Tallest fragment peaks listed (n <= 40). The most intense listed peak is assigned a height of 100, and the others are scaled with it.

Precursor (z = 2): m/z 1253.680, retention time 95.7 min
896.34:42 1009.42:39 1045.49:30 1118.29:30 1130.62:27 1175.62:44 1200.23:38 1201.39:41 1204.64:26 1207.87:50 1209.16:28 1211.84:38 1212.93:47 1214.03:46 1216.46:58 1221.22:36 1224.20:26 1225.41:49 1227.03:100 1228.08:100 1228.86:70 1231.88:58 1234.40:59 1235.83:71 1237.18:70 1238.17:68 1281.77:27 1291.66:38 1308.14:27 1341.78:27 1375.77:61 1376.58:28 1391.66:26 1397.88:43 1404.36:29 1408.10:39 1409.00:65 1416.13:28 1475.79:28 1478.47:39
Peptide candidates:
1. [Carbamidomethyl]-TLLEGSGLESIINIIHSSLAEPR - 35%
Neutral mass: 2505.345 Da
Fragment ions: 896.34 y8, 1009.42 y9, 1118.29 y21++ or b21++

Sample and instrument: Sample details: material: liver. Proteolytic enzyme: trypsin. Fragmentation = CID. The fragment scans are low resolution (about ±0.5 m/z).